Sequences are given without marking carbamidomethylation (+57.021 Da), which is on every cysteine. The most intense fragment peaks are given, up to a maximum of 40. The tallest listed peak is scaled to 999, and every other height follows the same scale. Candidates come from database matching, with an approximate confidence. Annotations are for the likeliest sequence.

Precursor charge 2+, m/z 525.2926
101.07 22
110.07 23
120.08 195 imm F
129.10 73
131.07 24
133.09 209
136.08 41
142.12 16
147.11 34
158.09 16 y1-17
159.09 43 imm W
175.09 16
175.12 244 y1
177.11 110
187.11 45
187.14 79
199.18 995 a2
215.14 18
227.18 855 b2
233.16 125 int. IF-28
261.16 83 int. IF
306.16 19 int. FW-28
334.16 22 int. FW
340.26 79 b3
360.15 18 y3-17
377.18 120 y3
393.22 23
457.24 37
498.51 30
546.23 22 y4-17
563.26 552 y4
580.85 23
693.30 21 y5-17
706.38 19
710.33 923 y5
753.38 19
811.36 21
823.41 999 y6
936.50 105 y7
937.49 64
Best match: LLIFWSDR
Est. probability: 0.99
Chemical formula: C51H76N12O12; Share of listed intensity explained: 85%; Taxon: Homo sapiens; Order not shown by the fragments: S6-D7

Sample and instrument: In terms of species, the sample is from Homo sapiens. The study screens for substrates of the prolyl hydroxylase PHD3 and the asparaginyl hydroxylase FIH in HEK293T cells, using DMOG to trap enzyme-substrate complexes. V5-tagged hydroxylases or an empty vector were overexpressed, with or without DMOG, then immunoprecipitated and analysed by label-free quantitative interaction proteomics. Proteins were cut into peptides with trypsin. Fragmentation was done with HCD.